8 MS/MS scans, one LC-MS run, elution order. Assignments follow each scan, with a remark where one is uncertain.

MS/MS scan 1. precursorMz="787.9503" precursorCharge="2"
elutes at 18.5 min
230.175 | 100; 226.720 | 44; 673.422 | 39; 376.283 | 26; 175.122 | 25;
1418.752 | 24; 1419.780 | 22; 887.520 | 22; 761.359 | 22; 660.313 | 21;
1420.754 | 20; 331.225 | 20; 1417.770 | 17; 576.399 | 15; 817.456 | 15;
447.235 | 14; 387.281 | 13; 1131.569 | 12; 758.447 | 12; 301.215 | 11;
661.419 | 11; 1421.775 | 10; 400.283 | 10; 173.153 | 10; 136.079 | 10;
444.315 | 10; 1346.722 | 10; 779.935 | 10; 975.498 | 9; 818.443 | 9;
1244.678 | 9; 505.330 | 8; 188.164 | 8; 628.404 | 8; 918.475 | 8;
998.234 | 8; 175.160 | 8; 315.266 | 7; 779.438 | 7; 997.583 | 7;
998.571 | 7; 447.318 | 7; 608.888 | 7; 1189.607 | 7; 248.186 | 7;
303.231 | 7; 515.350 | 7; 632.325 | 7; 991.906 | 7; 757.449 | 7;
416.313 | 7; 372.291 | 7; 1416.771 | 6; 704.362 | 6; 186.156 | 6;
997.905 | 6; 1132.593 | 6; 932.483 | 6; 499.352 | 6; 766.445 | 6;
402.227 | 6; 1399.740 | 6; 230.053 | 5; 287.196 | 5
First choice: (tmt)-TLAQN(deam)C(cam)GVNVIR
Confidence in the match: 90%
Close rivals: none
Monoisotopic mass: 1573.8449 Da
Precursor error: +26.1 ppm
Cleavages seen: 9 of 11
Protein: T-complex protein 1 subunit gamma (CCT3, Q84WV1)
Residues: 450-461
Observed mass: 1573.886 Da
Annotated peaks:
230.175 | 100 (whole tag); 226.720 | 44 (n/a); 673.422 | 39 (n/a); 376.283 | 26 (n/a); 175.122 | 25 (y1);
1418.752 | 24 (n/a); 1419.780 | 22 (n/a); 887.520 | 22 (n/a); 761.359 | 22 (n/a); 660.313 | 21 (n/a);
1420.754 | 20 (n/a); 331.225 | 20 (b1); 1417.770 | 17 (n/a); 576.399 | 15 (n/a); 817.456 | 15 (y7);
447.235 | 14 (n/a); 387.281 | 13 (y3); 1131.569 | 12 (y10); 758.447 | 12 (b5); 301.215 | 11 (n/a);
661.419 | 11 (n/a); 1421.775 | 10 (n/a); 400.283 | 10 (n/a); 173.153 | 10 (n/a); 136.079 | 10 (n/a);
444.315 | 10 (b2); 1346.722 | 10 (n/a); 779.935 | 10 (precursor-NH3²⁺ M+1); 975.498 | 9 (b7); 818.443 | 9 (n/a);
1244.678 | 9 (y11); 505.330 | 8 (n/a); 188.164 | 8 (n/a); 628.404 | 8 (n/a); 918.475 | 8 (b6);
998.234 | 8 (n/a); 175.160 | 8 (n/a); 315.266 | 7 (n/a); 779.438 | 7 (precursor-NH3²⁺); 997.583 | 7 (n/a);
998.571 | 7 (n/a); 447.318 | 7 (n/a); 608.888 | 7 (n/a); 1189.607 | 7 (n/a); 248.186 | 7 (n/a);
303.231 | 7 (a1); 515.350 | 7 (b3); 632.325 | 7 (n/a); 991.906 | 7 (n/a); 757.449 | 7 (n/a);
416.313 | 7 (a2); 372.291 | 7 (n/a); 1416.771 | 6 (n/a); 704.362 | 6 (n/a); 186.156 | 6 (n/a);
997.905 | 6 (n/a); 1132.593 | 6 (n/a); 932.483 | 6 (y8); 499.352 | 6 (n/a); 766.445 | 6 (n/a);
402.227 | 6 (n/a); 1399.740 | 6 (n/a); 230.053 | 5 (n/a); 287.196 | 5 (n/a)

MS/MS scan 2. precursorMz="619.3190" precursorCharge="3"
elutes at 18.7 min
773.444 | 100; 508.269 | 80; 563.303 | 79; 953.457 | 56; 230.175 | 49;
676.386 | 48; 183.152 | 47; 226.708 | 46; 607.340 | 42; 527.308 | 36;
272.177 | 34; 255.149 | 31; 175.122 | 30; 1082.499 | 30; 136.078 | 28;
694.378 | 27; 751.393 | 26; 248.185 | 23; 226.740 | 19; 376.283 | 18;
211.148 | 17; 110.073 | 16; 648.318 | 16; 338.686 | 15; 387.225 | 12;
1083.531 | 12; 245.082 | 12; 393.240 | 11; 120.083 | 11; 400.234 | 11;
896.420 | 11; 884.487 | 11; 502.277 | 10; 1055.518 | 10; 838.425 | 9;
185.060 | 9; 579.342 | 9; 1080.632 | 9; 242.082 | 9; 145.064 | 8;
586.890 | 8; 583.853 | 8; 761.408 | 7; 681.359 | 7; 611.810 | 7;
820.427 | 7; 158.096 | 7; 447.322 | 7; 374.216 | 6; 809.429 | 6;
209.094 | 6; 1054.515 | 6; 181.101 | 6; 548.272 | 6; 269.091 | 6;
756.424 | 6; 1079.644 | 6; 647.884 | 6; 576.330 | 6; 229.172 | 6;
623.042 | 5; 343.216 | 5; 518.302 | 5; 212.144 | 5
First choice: (tmt)-YDVSGSDEPIYQPR picked at isotope +1
Confidence in the match: 99%
Close rivals: none
Monoisotopic mass: 1853.8998 Da
Cleavages seen: 13 of 13
Observed mass: 1854.935 Da (M+1 peak)
Annotated peaks:
773.444 | 100 (y6); 508.269 | 80 (b2); 563.303 | 79 (y4); 953.457 | 56 (b7); 230.175 | 49 (whole tag);
676.386 | 48 (y5); 183.152 | 47 (int. PI-CO); 226.708 | 46 (n/a); 607.340 | 42 (b3); 527.308 | 36 (n/a);
272.177 | 34 (y2); 255.149 | 31 (y2-NH3); 175.122 | 30 (y1); 1082.499 | 30 (b8); 136.078 | 28 (Y immonium);
694.378 | 27 (b4); 751.393 | 26 (b5); 248.185 | 23 (n/a); 226.740 | 19 (n/a); 376.283 | 18 (n/a);
211.148 | 17 (int. PI); 110.073 | 16 (n/a); 648.318 | 16 (n/a); 338.686 | 15 (n/a); 387.225 | 12 (y6²⁺);
1083.531 | 12 (n/a); 245.082 | 12 (int. DE); 393.240 | 11 (b1); 120.083 | 11 (n/a); 400.234 | 11 (y3);
896.420 | 11 (n/a); 884.487 | 11 (y7-H2O); 502.277 | 10 (int. PIYQ); 1055.518 | 10 (a8 M+1); 838.425 | 9 (b6);
185.060 | 9 (n/a); 579.342 | 9 (a3); 1080.632 | 9 (n/a); 242.082 | 9 (n/a); 145.064 | 8 (int. SG);
586.890 | 8 (n/a); 583.853 | 8 (n/a); 761.408 | 7 (n/a); 681.359 | 7 (n/a); 611.810 | 7 (n/a);
820.427 | 7 (b6-H2O); 158.096 | 7 (y1-NH3); 447.322 | 7 (n/a); 374.216 | 6 (int. PIY); 809.429 | 6 (n/a);
209.094 | 6 (n/a); 1054.515 | 6 (a8); 181.101 | 6 (n/a); 548.272 | 6 (n/a); 269.091 | 6 (n/a);
756.424 | 6 (y6-NH3); 1079.644 | 6 (n/a); 647.884 | 6 (n/a); 576.330 | 6 (n/a); 229.172 | 6 (n/a);
623.042 | 5 (n/a); 343.216 | 5 (n/a); 518.302 | 5 (n/a); 212.144 | 5 (n/a)

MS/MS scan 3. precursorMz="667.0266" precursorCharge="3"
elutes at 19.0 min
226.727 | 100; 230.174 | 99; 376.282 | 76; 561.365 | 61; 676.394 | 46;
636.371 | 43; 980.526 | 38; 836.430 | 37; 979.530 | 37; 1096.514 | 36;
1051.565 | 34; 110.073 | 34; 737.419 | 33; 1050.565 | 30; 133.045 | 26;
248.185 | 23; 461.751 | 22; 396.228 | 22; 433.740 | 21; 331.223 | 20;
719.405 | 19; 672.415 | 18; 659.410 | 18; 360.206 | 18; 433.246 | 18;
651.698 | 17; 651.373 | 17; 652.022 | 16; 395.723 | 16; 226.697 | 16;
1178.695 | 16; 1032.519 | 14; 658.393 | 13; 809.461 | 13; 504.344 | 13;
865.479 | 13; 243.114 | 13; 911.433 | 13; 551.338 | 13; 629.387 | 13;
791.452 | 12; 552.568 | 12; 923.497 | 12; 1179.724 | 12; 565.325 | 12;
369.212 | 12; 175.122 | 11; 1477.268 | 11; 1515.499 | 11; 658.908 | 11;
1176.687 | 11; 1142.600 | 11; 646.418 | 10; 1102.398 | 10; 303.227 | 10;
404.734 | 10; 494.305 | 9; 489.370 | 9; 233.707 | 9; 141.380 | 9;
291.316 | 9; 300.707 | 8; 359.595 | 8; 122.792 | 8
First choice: (tmt)-TFSATAGGGALC(cam)N(deam)GQK(tmt)
Confidence in the match: 90%
Close rivals: none
Monoisotopic mass: 1998.0246 Da
Precursor error: +16.7 ppm
Cleavages seen: 12 of 15
Observed mass: 1998.058 Da
Annotated peaks:
226.727 | 100 (n/a); 230.174 | 99 (whole tag); 376.282 | 76 (y1); 561.365 | 61 (y3); 676.394 | 46 (y4);
636.371 | 43 (b4); 980.526 | 38 (b9 M+1); 836.430 | 37 (y5); 979.530 | 37 (b9); 1096.514 | 36 (n/a);
1051.565 | 34 (b10 M+1); 110.073 | 34 (n/a); 737.419 | 33 (b5); 1050.565 | 30 (b10); 133.045 | 26 (C(cam) immonium);
248.185 | 23 (n/a); 461.751 | 22 (n/a); 396.228 | 22 (n/a); 433.740 | 21 (n/a); 331.223 | 20 (b1);
719.405 | 19 (b5-H2O); 672.415 | 18 (n/a); 659.410 | 18 (n/a); 360.206 | 18 (n/a); 433.246 | 18 (n/a);
651.698 | 17 (n/a); 651.373 | 17 (n/a); 652.022 | 16 (n/a); 395.723 | 16 (n/a); 226.697 | 16 (n/a);
1178.695 | 16 (n/a); 1032.519 | 14 (n/a); 658.393 | 13 (y4-H2O); 809.461 | 13 (n/a); 504.344 | 13 (y2);
865.479 | 13 (b7); 243.114 | 13 (int. AGGG); 911.433 | 13 (n/a); 551.338 | 13 (n/a); 629.387 | 13 (n/a);
791.452 | 12 (n/a); 552.568 | 12 (n/a); 923.497 | 12 (n/a); 1179.724 | 12 (n/a); 565.325 | 12 (b3);
369.212 | 12 (n/a); 175.122 | 11 (n/a); 1477.268 | 11 (n/a); 1515.499 | 11 (n/a); 658.908 | 11 (n/a);
1176.687 | 11 (n/a); 1142.600 | 11 (n/a); 646.418 | 10 (n/a); 1102.398 | 10 (n/a); 303.227 | 10 (a1);
404.734 | 10 (n/a); 494.305 | 9 (n/a); 489.370 | 9 (n/a); 233.707 | 9 (n/a); 141.380 | 9 (n/a);
291.316 | 9 (n/a); 300.707 | 8 (n/a); 359.595 | 8 (n/a); 122.792 | 8 (n/a)

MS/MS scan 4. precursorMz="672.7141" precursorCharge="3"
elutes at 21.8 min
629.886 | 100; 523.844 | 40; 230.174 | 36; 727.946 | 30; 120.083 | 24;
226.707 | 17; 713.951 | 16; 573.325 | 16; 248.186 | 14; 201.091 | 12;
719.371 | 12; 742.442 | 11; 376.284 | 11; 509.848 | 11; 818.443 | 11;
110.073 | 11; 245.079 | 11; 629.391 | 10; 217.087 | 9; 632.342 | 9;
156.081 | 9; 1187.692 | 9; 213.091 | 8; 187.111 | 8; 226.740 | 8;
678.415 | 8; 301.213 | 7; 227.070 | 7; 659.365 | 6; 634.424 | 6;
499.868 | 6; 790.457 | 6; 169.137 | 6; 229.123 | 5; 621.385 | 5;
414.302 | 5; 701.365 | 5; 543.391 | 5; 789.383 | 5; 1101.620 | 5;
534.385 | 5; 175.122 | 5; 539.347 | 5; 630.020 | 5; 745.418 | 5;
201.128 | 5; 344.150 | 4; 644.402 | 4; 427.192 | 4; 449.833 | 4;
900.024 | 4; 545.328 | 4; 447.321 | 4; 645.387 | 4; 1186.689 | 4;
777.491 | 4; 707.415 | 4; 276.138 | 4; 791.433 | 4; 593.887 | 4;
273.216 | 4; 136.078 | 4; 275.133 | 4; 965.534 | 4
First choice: (tmt)-ALSTSK(tmt)PDPVVEDQA picked at isotope +1
Confidence in the match: 70%
Close rivals: (tmt)-ALSTSK(tmt)PDPVVEDQ(deam)A, 25%
Observed mass: 2015.120 Da (M+1 peak)
Annotated peaks under the best match:
629.886 | 100 (b8²⁺); 523.844 | 40 (b6²⁺); 230.174 | 36 (whole tag); 727.946 | 30 (b10²⁺); 120.083 | 24 (n/a);
226.707 | 17 (n/a); 713.951 | 16 (n/a); 573.325 | 16 (n/a); 248.186 | 14 (n/a); 201.091 | 12 (y2-NH3);
719.371 | 12 (n/a); 742.442 | 11 (n/a); 376.284 | 11 (n/a); 509.848 | 11 (n/a); 818.443 | 11 (n/a);
110.073 | 11 (n/a); 245.079 | 11 (n/a); 629.391 | 10 (n/a); 217.087 | 9 (n/a); 632.342 | 9 (n/a);
156.081 | 9 (n/a); 1187.692 | 9 (n/a); 213.091 | 8 (n/a); 187.111 | 8 (n/a); 226.740 | 8 (n/a);
678.415 | 8 (b9²⁺); 301.213 | 7 (b1); 227.070 | 7 (n/a); 659.365 | 6 (n/a); 634.424 | 6 (n/a);
499.868 | 6 (n/a); 790.457 | 6 (n/a); 169.137 | 6 (n/a); 229.123 | 5 (n/a); 621.385 | 5 (n/a);
414.302 | 5 (b2); 701.365 | 5 (n/a); 543.391 | 5 (n/a); 789.383 | 5 (n/a); 1101.620 | 5 (n/a);
534.385 | 5 (n/a); 175.122 | 5 (n/a); 539.347 | 5 (n/a); 630.020 | 5 (n/a); 745.418 | 5 (n/a);
201.128 | 5 (n/a); 344.150 | 4 (int. VED); 644.402 | 4 (n/a); 427.192 | 4 (n/a); 449.833 | 4 (n/a);
900.024 | 4 (n/a); 545.328 | 4 (n/a); 447.321 | 4 (n/a); 645.387 | 4 (n/a); 1186.689 | 4 (n/a);
777.491 | 4 (b11²⁺); 707.415 | 4 (n/a); 276.138 | 4 (n/a); 791.433 | 4 (n/a); 593.887 | 4 (n/a);
273.216 | 4 (a1); 136.078 | 4 (n/a); 275.133 | 4 (n/a); 965.534 | 4 (n/a)

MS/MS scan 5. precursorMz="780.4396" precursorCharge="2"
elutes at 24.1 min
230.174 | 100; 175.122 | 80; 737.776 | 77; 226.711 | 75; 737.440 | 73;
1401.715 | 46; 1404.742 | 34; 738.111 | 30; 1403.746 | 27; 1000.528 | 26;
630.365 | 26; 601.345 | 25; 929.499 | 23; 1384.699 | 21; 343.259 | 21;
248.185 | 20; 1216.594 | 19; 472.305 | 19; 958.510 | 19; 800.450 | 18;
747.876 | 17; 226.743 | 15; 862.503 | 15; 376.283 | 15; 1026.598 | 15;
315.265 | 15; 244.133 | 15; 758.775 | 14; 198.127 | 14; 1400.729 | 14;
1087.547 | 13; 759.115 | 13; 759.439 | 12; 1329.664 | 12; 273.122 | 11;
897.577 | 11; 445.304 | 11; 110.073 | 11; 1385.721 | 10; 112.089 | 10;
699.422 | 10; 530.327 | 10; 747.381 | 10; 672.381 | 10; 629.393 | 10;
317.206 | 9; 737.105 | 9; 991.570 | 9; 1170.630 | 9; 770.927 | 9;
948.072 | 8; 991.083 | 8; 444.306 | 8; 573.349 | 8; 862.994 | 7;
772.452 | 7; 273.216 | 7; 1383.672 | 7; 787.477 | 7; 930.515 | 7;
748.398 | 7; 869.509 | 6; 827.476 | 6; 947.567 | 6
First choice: (tmt)-LEEAQEALGVDR picked at isotope +1
Confidence in the match: 90%
Close rivals: none
Monoisotopic mass: 1557.8201 Da
Cleavages seen: 9 of 11
Observed mass: 1558.865 Da (M+1 peak)
Annotated peaks:
230.174 | 100 (whole tag); 175.122 | 80 (y1); 737.776 | 77 (n/a); 226.711 | 75 (n/a); 737.440 | 73 (n/a);
1401.715 | 46 (n/a); 1404.742 | 34 (n/a); 738.111 | 30 (n/a); 1403.746 | 27 (n/a); 1000.528 | 26 (b7);
630.365 | 26 (y6); 601.345 | 25 (b3); 929.499 | 23 (b6); 1384.699 | 21 (b11); 343.259 | 21 (b1);
248.185 | 20 (n/a); 1216.594 | 19 (y11); 472.305 | 19 (b2); 958.510 | 19 (y9); 800.450 | 18 (b5);
747.876 | 17 (n/a); 226.743 | 15 (n/a); 862.503 | 15 (n/a); 376.283 | 15 (n/a); 1026.598 | 15 (n/a);
315.265 | 15 (a1); 244.133 | 15 (n/a); 758.775 | 14 (n/a); 198.127 | 14 (n/a); 1400.729 | 14 (n/a);
1087.547 | 13 (y10); 759.115 | 13 (n/a); 759.439 | 12 (n/a); 1329.664 | 12 (n/a); 273.122 | 11 (y2-NH3);
897.577 | 11 (n/a); 445.304 | 11 (n/a); 110.073 | 11 (n/a); 1385.721 | 10 (b11 M+1); 112.089 | 10 (R-NH3 immonium);
699.422 | 10 (n/a); 530.327 | 10 (n/a); 747.381 | 10 (n/a); 672.381 | 10 (b4); 629.393 | 10 (n/a);
317.206 | 9 (n/a); 737.105 | 9 (n/a); 991.570 | 9 (n/a); 1170.630 | 9 (b9); 770.927 | 9 (precursor-H2O²⁺);
948.072 | 8 (n/a); 991.083 | 8 (n/a); 444.306 | 8 (a2); 573.349 | 8 (a3); 862.994 | 7 (n/a);
772.452 | 7 (a5); 273.216 | 7 (n/a); 1383.672 | 7 (n/a); 787.477 | 7 (n/a); 930.515 | 7 (b6 M+1);
748.398 | 7 (n/a); 869.509 | 6 (n/a); 827.476 | 6 (n/a); 947.567 | 6 (n/a)

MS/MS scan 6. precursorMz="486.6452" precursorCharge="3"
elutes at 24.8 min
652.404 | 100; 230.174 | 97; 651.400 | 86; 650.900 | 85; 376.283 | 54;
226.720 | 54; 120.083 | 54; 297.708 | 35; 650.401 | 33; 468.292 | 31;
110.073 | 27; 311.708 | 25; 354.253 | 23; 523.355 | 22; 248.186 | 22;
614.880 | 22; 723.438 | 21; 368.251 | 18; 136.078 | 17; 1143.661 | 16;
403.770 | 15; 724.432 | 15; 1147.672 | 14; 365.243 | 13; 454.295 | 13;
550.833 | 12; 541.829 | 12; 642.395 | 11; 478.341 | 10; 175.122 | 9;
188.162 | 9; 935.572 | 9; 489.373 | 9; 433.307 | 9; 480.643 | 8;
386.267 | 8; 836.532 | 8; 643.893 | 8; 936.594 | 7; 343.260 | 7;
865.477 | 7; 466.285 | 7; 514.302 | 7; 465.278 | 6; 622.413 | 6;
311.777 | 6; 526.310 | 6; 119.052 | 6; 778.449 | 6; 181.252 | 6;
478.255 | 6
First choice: (tmt)-HRVVDVFK(tmt)
Confidence in the match: 30%
Close rivals: (tmt)-LERIGHFK(tmt), 25%
Observed mass: 1456.914 Da
Annotated peaks under the best match:
652.404 | 100 (n/a); 230.174 | 97 (whole tag); 651.400 | 86 (n/a); 650.900 | 85 (n/a); 376.283 | 54 (y1);
226.720 | 54 (n/a); 120.083 | 54 (F immonium); 297.708 | 35 (n/a); 650.401 | 33 (n/a); 468.292 | 31 (b6²⁺);
110.073 | 27 (H immonium); 311.708 | 25 (b3²⁺); 354.253 | 23 (n/a); 523.355 | 22 (y2); 248.186 | 22 (n/a);
614.880 | 22 (n/a); 723.438 | 21 (n/a); 368.251 | 18 (n/a); 136.078 | 17 (n/a); 1143.661 | 16 (n/a);
403.770 | 15 (n/a); 724.432 | 15 (n/a); 1147.672 | 14 (n/a); 365.243 | 13 (n/a); 454.295 | 13 (n/a);
550.833 | 12 (n/a); 541.829 | 12 (b7²⁺); 642.395 | 11 (n/a); 478.341 | 10 (n/a); 175.122 | 9 (n/a);
188.162 | 9 (n/a); 935.572 | 9 (b6); 489.373 | 9 (n/a); 433.307 | 9 (n/a); 480.643 | 8 (precursor-H2O³⁺);
386.267 | 8 (n/a); 836.532 | 8 (y5); 643.893 | 8 (n/a); 936.594 | 7 (n/a); 343.260 | 7 (n/a);
865.477 | 7 (n/a); 466.285 | 7 (n/a); 514.302 | 7 (n/a); 465.278 | 6 (n/a); 622.413 | 6 (b3);
311.777 | 6 (n/a); 526.310 | 6 (n/a); 119.052 | 6 (n/a); 778.449 | 6 (n/a); 181.252 | 6 (n/a);
478.255 | 6 (n/a)

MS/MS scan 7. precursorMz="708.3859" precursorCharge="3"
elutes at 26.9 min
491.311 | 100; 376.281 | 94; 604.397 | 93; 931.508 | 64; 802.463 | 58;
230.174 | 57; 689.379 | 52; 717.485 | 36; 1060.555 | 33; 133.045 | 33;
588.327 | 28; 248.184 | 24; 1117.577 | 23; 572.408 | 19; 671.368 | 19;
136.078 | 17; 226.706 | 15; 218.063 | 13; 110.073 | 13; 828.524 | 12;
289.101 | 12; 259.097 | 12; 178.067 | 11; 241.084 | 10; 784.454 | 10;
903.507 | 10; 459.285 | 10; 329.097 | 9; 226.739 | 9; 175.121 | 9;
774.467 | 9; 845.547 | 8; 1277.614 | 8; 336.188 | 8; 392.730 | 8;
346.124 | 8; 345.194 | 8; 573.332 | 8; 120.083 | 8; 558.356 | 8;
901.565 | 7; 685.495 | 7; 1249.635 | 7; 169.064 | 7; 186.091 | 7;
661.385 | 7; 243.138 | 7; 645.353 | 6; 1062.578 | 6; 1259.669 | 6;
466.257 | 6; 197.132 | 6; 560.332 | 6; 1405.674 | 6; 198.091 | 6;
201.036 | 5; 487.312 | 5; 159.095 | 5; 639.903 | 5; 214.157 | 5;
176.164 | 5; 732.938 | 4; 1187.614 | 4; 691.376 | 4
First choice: (tmt)-TQETLEEGC(cam)QLIDK(tmt) picked at isotope +1
Confidence in the match: 99%
Close rivals: none
Monoisotopic mass: 2121.1029 Da
Cleavages seen: 12 of 13
Protein: Succinate dehydrogenase [ubiquinone] flavoprotein subunit 1, mitochondrial (SDH1-1, O82663)
Residues: 518-531
Observed mass: 2122.136 Da (M+1 peak)
Annotated peaks:
491.311 | 100 (y2); 376.281 | 94 (y1); 604.397 | 93 (y3); 931.508 | 64 (b6); 802.463 | 58 (b5);
230.174 | 57 (whole tag); 689.379 | 52 (b4); 717.485 | 36 (y4); 1060.555 | 33 (b7); 133.045 | 33 (C(cam) immonium);
588.327 | 28 (b3); 248.184 | 24 (n/a); 1117.577 | 23 (b8); 572.408 | 19 (n/a); 671.368 | 19 (b4-H2O);
136.078 | 17 (n/a); 226.706 | 15 (n/a); 218.063 | 13 (int. GC(cam)); 110.073 | 13 (n/a); 828.524 | 12 (y5-NH3);
289.101 | 12 (int. C(cam)Q); 259.097 | 12 (int. EE); 178.067 | 11 (n/a); 241.084 | 10 (int. EE-H2O); 784.454 | 10 (b5-H2O);
903.507 | 10 (a6); 459.285 | 10 (b2); 329.097 | 9 (n/a); 226.739 | 9 (n/a); 175.121 | 9 (n/a);
774.467 | 9 (a5); 845.547 | 8 (y5); 1277.614 | 8 (b9); 336.188 | 8 (n/a); 392.730 | 8 (n/a);
346.124 | 8 (int. GC(cam)Q); 345.194 | 8 (n/a); 573.332 | 8 (n/a); 120.083 | 8 (n/a); 558.356 | 8 (n/a);
901.565 | 7 (n/a); 685.495 | 7 (n/a); 1249.635 | 7 (n/a); 169.064 | 7 (n/a); 186.091 | 7 (n/a);
661.385 | 7 (a4); 243.138 | 7 (int. LE); 645.353 | 6 (n/a); 1062.578 | 6 (n/a); 1259.669 | 6 (n/a);
466.257 | 6 (n/a); 197.132 | 6 (n/a); 560.332 | 6 (a3); 1405.674 | 6 (b10); 198.091 | 6 (n/a);
201.036 | 5 (n/a); 487.312 | 5 (n/a); 159.095 | 5 (n/a); 639.903 | 5 (n/a); 214.157 | 5 (n/a);
176.164 | 5 (n/a); 732.938 | 4 (n/a); 1187.614 | 4 (n/a); 691.376 | 4 (n/a)

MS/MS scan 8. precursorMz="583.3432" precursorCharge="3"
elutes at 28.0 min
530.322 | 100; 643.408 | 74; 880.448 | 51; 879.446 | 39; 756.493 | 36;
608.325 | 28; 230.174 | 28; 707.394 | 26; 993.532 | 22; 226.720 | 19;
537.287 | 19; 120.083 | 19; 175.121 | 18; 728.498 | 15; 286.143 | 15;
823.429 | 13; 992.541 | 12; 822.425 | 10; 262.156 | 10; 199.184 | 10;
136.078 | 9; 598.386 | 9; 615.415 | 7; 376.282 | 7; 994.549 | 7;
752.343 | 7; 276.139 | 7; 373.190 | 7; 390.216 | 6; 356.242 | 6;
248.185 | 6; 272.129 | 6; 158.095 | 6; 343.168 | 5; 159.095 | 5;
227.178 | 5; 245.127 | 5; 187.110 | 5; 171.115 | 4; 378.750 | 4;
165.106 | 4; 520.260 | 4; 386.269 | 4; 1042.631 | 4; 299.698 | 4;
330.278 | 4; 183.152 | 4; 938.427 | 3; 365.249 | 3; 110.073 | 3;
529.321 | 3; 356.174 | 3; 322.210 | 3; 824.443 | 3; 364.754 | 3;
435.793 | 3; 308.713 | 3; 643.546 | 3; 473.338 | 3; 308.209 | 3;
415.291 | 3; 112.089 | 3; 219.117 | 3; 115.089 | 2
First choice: K(tmt)GDLLLGDVAFQSR
Confidence in the match: 95%
Close rivals: (tmt)-KGDLLLGDVAFQSR, 5%
Monoisotopic mass: 1746.9831 Da
Precursor error: +14.1 ppm
Cleavages seen: 12 of 13
Observed mass: 1747.008 Da
Annotated peaks under the best match:
530.322 | 100 (b3); 643.408 | 74 (b4); 880.448 | 51 (n/a); 879.446 | 39 (y8); 756.493 | 36 (b5);
608.325 | 28 (y5); 230.174 | 28 (whole tag); 707.394 | 26 (y6); 993.532 | 22 (n/a); 226.720 | 19 (n/a);
537.287 | 19 (y4); 120.083 | 19 (F immonium); 175.121 | 18 (y1); 728.498 | 15 (a5); 286.143 | 15 (int. GDL);
823.429 | 13 (n/a); 992.541 | 12 (y9); 822.425 | 10 (y7); 262.156 | 10 (y2); 199.184 | 10 (int. LL-CO);
136.078 | 9 (n/a); 598.386 | 9 (n/a); 615.415 | 7 (a4); 376.282 | 7 (n/a); 994.549 | 7 (n/a);
752.343 | 7 (n/a); 276.139 | 7 (int. FQ); 373.190 | 7 (y3-NH3); 390.216 | 6 (y3); 356.242 | 6 (n/a);
248.185 | 6 (n/a); 272.129 | 6 (int. GDV); 158.095 | 6 (y1-NH3); 343.168 | 5 (int. GDVA); 159.095 | 5 (n/a);
227.178 | 5 (int. LL); 245.127 | 5 (y2-NH3); 187.110 | 5 (n/a); 171.115 | 4 (int. LG); 378.750 | 4 (b5²⁺);
165.106 | 4 (n/a); 520.260 | 4 (y4-NH3); 386.269 | 4 (n/a); 1042.631 | 4 (n/a); 299.698 | 4 (n/a);
330.278 | 4 (a1); 183.152 | 4 (n/a); 938.427 | 3 (n/a); 365.249 | 3 (n/a); 110.073 | 3 (n/a);
529.321 | 3 (n/a); 356.174 | 3 (n/a); 322.210 | 3 (b4²⁺); 824.443 | 3 (n/a); 364.754 | 3 (n/a);
435.793 | 3 (n/a); 308.713 | 3 (n/a); 643.546 | 3 (n/a); 473.338 | 3 (n/a); 308.209 | 3 (n/a);
415.291 | 3 (b2); 112.089 | 3 (R-NH3 immonium); 219.117 | 3 (int. AF); 115.089 | 2 (n/a)

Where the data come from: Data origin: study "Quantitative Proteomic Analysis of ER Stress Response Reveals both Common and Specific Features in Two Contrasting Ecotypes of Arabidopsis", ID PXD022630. Sample species: Arabidopsis thaliana. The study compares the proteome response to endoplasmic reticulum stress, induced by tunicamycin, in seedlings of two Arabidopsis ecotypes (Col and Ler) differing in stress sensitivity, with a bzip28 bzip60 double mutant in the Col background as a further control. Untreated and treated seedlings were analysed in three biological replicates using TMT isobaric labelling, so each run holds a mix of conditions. Whole 9-day-old seedlings treated 12 h with 5 µg/mL tunicamycin or untreated; urea lysis, TCA precipitation, trypsin digestion, TMT labelling, high-pH reverse-phase fractionation, nanoLC-MS/MS on Q Exactive Plus. Sample conditions: material: whole seedlings. Digestion was done with trypsin. Peptides were fragmented with HCD.